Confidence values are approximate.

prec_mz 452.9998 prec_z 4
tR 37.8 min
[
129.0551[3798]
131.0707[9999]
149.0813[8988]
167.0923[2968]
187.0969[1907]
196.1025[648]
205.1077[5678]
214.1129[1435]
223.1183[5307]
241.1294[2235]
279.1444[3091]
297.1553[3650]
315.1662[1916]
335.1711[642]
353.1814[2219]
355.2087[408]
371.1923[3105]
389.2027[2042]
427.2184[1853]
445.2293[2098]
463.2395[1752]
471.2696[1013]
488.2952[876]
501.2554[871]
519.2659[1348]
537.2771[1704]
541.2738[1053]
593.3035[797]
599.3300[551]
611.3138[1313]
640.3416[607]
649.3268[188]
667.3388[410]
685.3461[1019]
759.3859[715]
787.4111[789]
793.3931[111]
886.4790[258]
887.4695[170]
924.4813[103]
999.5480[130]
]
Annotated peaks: {"y3": 355.2087, "y5": 541.2738, "y6": 640.3416, "y7": 787.4111, "y8": 886.4790, "b4": 471.2696, "b5": 599.3300, "b7-NH3": 793.3931}
Leading candidate: RLSNQPNLVFVGEHAK
Conf.: highly likely
Close rivals: nothing close
Monoisotopic mass: 1807.9693 Da; Precursor mass error: +0.4 ppm; Bond coverage: 7 of 15

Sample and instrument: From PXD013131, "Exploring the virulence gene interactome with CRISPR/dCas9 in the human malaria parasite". Taxonomy: Plasmodium falciparum 3D7. The study identifies proteins associated with var virulence gene regulatory elements in Plasmodium falciparum by targeting a tagged, catalytically inactive Cas9 to var promoters or introns, cross-linking, and immunoprecipitating chromatin for label-free proteomics. A non-targeted dCas9 strain served as background control, with replicate immunoprecipitations per strain. Sample details: strain: 3D7. The enzyme used for digestion was trypsin. Tandem mass spectra were obtained on Q Exactive HF-X by means of HCD fragmentation.